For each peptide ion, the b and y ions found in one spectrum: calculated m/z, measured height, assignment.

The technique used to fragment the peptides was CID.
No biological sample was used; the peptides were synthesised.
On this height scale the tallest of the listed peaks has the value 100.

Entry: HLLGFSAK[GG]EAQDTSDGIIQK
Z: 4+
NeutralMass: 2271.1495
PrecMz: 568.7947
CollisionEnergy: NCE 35
m_z: [211.132, 251.150, 275.171, 279.684, 284.666, 323.515, 328.182, 337.198, 364.234, 380.714, 388.255, 390.208, 421.256, 431.237, 432.895, 471.237, 484.769, 488.751, 501.340, 504.920, 516.262, 533.930, 539.941, 549.291, 552.780, 558.361, 568.951, 584.809, 588.299, 591.280, 617.974, 628.974, 636.981, 648.838, 652.820, 655.356, 666.669, 673.388, 674.676, 706.352, 709.355, 712.371, 726.393, 756.876, 760.420, 773.889, 800.392, 809.408, 852.924, 857.905, 861.468, 886.416, 942.958, 976.495]
RelativeIntensity: [1, 4, 5, 3, 2, 1, 5, 6, 6, 11, 25, 4, 8, 7, 7, 9, 24, 15, 8, 92, 7, 24, 28, 100, 26, 34, 1, 12, 10, 12, 6, 22, 7, 27, 11, 15, 23, 40, 20, 29, 10, 4, 11, 14, 39, 15, 9, 7, 2, 4, 5, 17, 18, 3]
label: ["b4²⁺", "b2", "y2", "y5²⁺", "b5²⁺", "b8³⁺", "b6²⁺", "y6²⁺", "b3", "y7²⁺", "y3", "b10³⁺", "b4", "y8²⁺", "b11³⁺", "b12³⁺", "b8²⁺", "y9²⁺", "y4", "b13³⁺", "y13³⁺", "b14³⁺", "y14³⁺", "b9²⁺", "y10²⁺", "y5", "y15³⁺", "b10²⁺", "y11²⁺", "b16³⁺", "y16³⁺", "b17³⁺", "y17³⁺", "b11²⁺", "y12²⁺", "b6", "b18³⁺", "y6", "y18³⁺", "b12²⁺", "b19³⁺", "y19³⁺", "b7", "b13²⁺", "y7", "y13²⁺", "b14²⁺", "y14²⁺", "y15²⁺", "b15²⁺", "y8", "b16²⁺", "b17²⁺", "y9"]

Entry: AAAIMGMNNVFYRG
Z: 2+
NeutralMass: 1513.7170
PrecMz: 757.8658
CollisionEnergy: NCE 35
m_z: [214.119, 232.140, 327.203, 395.204, 458.243, 515.265, 542.272, 594.768, 641.341, 646.305, 651.310, 686.829, 720.350, 722.347, 869.426, 874.391, 973.459, 1000.467, 1057.488, 1120.528, 1188.529, 1283.591, 1301.613]
RelativeIntensity: [1, 7, 12, 34, 20, 8, 99, 13, 18, 15, 26, 15, 81, 4, 36, 8, 54, 20, 100, 22, 53, 14, 3]
label: ["b3", "y2", "b4", "y3", "b5", "b6", "y4", "y10²⁺", "y5", "b7", "y11²⁺", "y12²⁺", "b13²⁺", "y13²⁺", "y7", "b9", "b10", "y8", "y9", "b11", "y10", "b12", "y11"]

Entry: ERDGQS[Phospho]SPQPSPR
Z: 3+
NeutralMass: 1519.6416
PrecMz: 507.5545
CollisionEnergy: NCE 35
m_z: [228.632, 272.172, 341.188, 384.704, 456.257, 458.199, 468.203, 469.174, 533.203, 581.730, 584.315, 586.258, 618.256, 625.246, 681.368, 840.288]
RelativeIntensity: [5, 2, 18, 2, 33, 4, 77, 100, 7, 2, 2, 3, 2, 1, 4, 2]
label: ["y4²⁺", "y2", "y6²⁺", "y7²⁺", "y4", "b4", "y8²⁺", "b8²⁺", "b9²⁺", "b10²⁺", "y5", "b5", "y11²⁺", "b11²⁺", "y6", "b7"]

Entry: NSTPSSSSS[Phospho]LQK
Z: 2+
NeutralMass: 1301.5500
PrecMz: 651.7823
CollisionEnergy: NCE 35
m_z: [202.082, 275.171, 303.130, 388.255, 408.679, 452.195, 487.215, 500.721, 551.245, 555.254, 574.247, 594.761, 642.286, 748.311, 816.350, 903.382, 915.309, 1000.435, 1028.393, 1101.482, 1156.452]
RelativeIntensity: [6, 3, 7, 5, 1, 2, 3, 36, 28, 4, 3, 33, 100, 4, 10, 7, 3, 58, 3, 7, 5]
label: ["b2", "y2", "b3", "y3", "y7²⁺", "y8²⁺", "b5", "y9²⁺", "y10²⁺", "y4", "b6", "y11²⁺", "y5", "b8", "y7", "y8", "b9", "y9", "b10", "y10", "b11"]

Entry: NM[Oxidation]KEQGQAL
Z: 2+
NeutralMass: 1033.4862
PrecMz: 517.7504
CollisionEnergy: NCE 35
m_z: [203.139, 262.086, 331.198, 387.211, 388.219, 390.181, 416.685, 452.203, 460.729, 645.320, 647.282, 704.303, 773.415, 832.362, 903.399]
RelativeIntensity: [18, 27, 2, 2, 15, 5, 19, 100, 16, 6, 26, 4, 62, 29, 1]
label: ["y2", "b2", "y3", "y7²⁺", "y4", "b3", "b7²⁺", "b8²⁺", "y8²⁺", "y6", "b5", "b6", "y7", "b7", "b8"]

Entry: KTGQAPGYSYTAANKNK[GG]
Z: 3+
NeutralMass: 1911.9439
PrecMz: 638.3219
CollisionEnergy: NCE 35
m_z: [230.150, 243.637, 261.156, 287.171, 344.690, 380.209, 402.206, 415.230, 430.733, 445.722, 486.267, 503.294, 512.265, 527.254, 555.781, 577.777, 583.320, 613.296, 617.337, 648.815, 688.374, 705.836, 714.349, 749.868, 759.411, 803.405, 813.897, 826.905, 842.408, 860.458, 890.437, 892.932, 1023.522, 1053.500, 1110.554, 1154.548, 1225.585, 1427.691]
RelativeIntensity: [1, 1, 6, 4, 4, 10, 1, 7, 19, 4, 43, 23, 16, 7, 13, 26, 3, 29, 66, 5, 100, 10, 18, 8, 61, 20, 1, 19, 8, 48, 24, 47, 8, 15, 3, 5, 4, 1]
label: ["b2", "b5²⁺", "y1", "b3", "y5²⁺", "y6²⁺", "b8²⁺", "b4", "y7²⁺", "b9²⁺", "b5", "y3", "y8²⁺", "b10²⁺", "y9²⁺", "b11²⁺", "b6", "b12²⁺", "y4", "b13²⁺", "y5", "b14²⁺", "y12²⁺", "y13²⁺", "y6", "b8", "y14²⁺", "b16²⁺", "y15²⁺", "y7", "b9", "y16²⁺", "y8", "b10", "y9", "b11", "b12", "y12"]

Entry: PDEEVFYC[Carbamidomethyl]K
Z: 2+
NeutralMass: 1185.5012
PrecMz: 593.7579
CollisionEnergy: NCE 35
m_z: [213.087, 307.143, 309.141, 342.130, 358.675, 423.197, 470.207, 471.172, 487.718, 545.232, 570.241, 617.275, 716.344, 717.309, 845.386, 880.372, 974.429, 1040.403, 1089.456]
RelativeIntensity: [30, 18, 5, 29, 9, 9, 50, 52, 12, 23, 52, 100, 67, 56, 40, 28, 68, 11, 45]
label: ["b2", "y2", "y4²⁺", "b3", "y5²⁺", "y6²⁺", "y3", "b4", "y7²⁺", "y8²⁺", "b5", "y4", "y5", "b6", "y6", "b7", "y7", "b8", "y8"]

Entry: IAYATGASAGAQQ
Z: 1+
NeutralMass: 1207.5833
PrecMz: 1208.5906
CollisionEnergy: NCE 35
m_z: [474.231, 561.263, 577.298, 632.300, 648.335, 689.321, 735.367, 790.369, 806.404, 861.406, 863.426, 934.463, 1024.469, 1062.521, 1095.506]
RelativeIntensity: [7, 26, 1, 6, 11, 22, 12, 25, 28, 19, 21, 69, 42, 100, 2]
label: ["y5", "y6", "b6", "y7", "b7", "y8", "b8", "y9", "b9", "y10", "b10", "b11", "y11", "b12", "y12"]

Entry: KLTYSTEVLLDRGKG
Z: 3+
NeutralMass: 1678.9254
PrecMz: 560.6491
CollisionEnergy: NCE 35
m_z: [204.134, 209.132, 242.186, 261.156, 297.168, 323.188, 343.234, 347.692, 379.730, 412.213, 417.257, 429.264, 461.748, 493.785, 506.297, 518.290, 532.284, 544.309, 587.825, 593.329, 632.345, 645.368, 669.357, 694.377, 710.396, 719.880, 738.906, 758.452, 776.422, 802.954, 823.420, 857.520, 922.488, 986.563, 1035.572, 1263.683]
RelativeIntensity: [1, 6, 6, 2, 1, 6, 3, 2, 9, 3, 11, 16, 7, 4, 3, 5, 43, 12, 7, 2, 2, 35, 15, 5, 7, 100, 9, 23, 99, 3, 17, 6, 17, 1, 6, 2]
label: ["y2", "y4²⁺", "b2", "y3", "b5²⁺", "y6²⁺", "b3", "b6²⁺", "y7²⁺", "b7²⁺", "y4", "y8²⁺", "b8²⁺", "y9²⁺", "b4", "b9²⁺", "y5", "y10²⁺", "y11²⁺", "b5", "b11²⁺", "y6", "y12²⁺", "b6", "b12²⁺", "y13²⁺", "b13²⁺", "y7", "y14²⁺", "b14²⁺", "b7", "y8", "b8", "y9", "b9", "b11"]

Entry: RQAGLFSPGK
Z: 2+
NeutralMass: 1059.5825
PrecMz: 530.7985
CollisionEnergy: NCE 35
m_z: [204.134, 285.167, 301.187, 353.200, 356.204, 380.709, 388.219, 388.719, 413.226, 429.235, 452.748, 457.746, 526.310, 648.372, 673.378, 705.393, 760.410, 776.430, 857.463, 904.489, 914.484]
RelativeIntensity: [11, 1, 65, 2, 2, 3, 16, 3, 2, 4, 2, 3, 2, 1, 27, 2, 100, 3, 1, 3, 13]
label: ["y2", "b2", "y3", "y7²⁺", "b3", "b7²⁺", "y4", "y8²⁺", "b4", "b8²⁺", "y9²⁺", "b9²⁺", "b5", "y6", "b6", "y7", "b7", "y8", "b8", "y9", "b9"]

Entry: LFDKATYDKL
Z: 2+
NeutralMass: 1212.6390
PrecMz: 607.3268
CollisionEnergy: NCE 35
m_z: [260.197, 261.160, 288.163, 338.687, 375.224, 376.187, 419.737, 420.219, 477.251, 477.732, 504.282, 538.287, 541.779, 550.785, 575.319, 639.335, 676.366, 710.372, 838.467, 839.430, 953.494, 954.457, 1082.552, 1100.562]
RelativeIntensity: [16, 16, 1, 3, 5, 12, 3, 3, 21, 5, 8, 10, 67, 100, 21, 16, 16, 25, 15, 14, 37, 64, 7, 4]
label: ["y2", "b2", "b5²⁺", "b6²⁺", "y3", "b3", "y7²⁺", "b7²⁺", "y8²⁺", "b8²⁺", "b4", "y4", "b9²⁺", "y9²⁺", "b5", "y5", "b6", "y6", "y7", "b7", "y8", "b8", "b9", "y9"]

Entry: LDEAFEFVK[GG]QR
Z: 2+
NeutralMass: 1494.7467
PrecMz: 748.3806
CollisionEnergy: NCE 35
m_z: [229.118, 303.178, 358.161, 429.198, 460.751, 534.285, 545.315, 569.804, 576.266, 597.295, 634.325, 644.384, 661.325, 691.839, 705.309, 791.452, 852.377, 920.495, 951.446, 1067.563, 1138.600, 1193.584, 1267.643, 1321.642]
RelativeIntensity: [6, 18, 9, 13, 2, 6, 100, 7, 12, 2, 37, 63, 4, 35, 28, 84, 17, 75, 29, 50, 16, 15, 2, 9]
label: ["b2", "y2", "b3", "b4", "y6²⁺", "y7²⁺", "y3", "y8²⁺", "b5", "b9²⁺", "y9²⁺", "y4", "b10²⁺", "y10²⁺", "b6", "y5", "b7", "y6", "b8", "y7", "y8", "b9", "y9", "b10"]

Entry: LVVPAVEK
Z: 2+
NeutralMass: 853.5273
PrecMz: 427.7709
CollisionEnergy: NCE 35
m_z: [213.160, 312.228, 321.695, 543.314, 642.382, 741.451]
RelativeIntensity: [43, 16, 5, 38, 100, 2]
label: ["b2", "b3", "y6²⁺", "y5", "y6", "y7"]

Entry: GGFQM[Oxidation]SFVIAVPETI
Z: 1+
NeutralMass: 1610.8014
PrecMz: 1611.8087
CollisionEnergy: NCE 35
m_z: [771.313, 870.381, 983.466, 988.571, 1054.503, 1153.571, 1379.666, 1480.714]
RelativeIntensity: [2, 4, 12, 1, 17, 100, 2, 6]
label: ["b7", "b8", "b9", "y9", "b10", "b11", "b13", "b14"]